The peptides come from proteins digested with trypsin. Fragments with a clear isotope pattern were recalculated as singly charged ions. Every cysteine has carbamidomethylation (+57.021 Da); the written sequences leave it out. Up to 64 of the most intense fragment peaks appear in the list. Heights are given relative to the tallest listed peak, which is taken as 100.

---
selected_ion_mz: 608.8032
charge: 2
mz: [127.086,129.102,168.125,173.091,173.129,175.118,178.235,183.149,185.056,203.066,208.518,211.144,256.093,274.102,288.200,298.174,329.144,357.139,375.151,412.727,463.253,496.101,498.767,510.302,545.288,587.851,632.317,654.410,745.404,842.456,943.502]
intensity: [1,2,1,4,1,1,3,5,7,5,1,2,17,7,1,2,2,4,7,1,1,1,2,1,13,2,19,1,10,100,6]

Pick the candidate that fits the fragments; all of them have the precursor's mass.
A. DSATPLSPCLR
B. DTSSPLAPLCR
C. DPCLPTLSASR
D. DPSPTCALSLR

A.

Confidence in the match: very strong, 99%
Explained peaks: 173.09: int AT; 175.12: y1; 183.15: int PL-CO; 185.06: b2-H2O; 203.07: b2; 211.14: int PL; 256.09: b3-H2O; 274.10: b3; 288.20: y2; 298.17: int PLS; 357.14: b4-H2O; 375.15: b4; 412.73: y7-H2O^2; 463.25: y8-H2O^2; 498.77: y9-H2O^2; 545.29: y4; 632.32: y5; 745.40: y6; 842.46: y7; 943.50: y8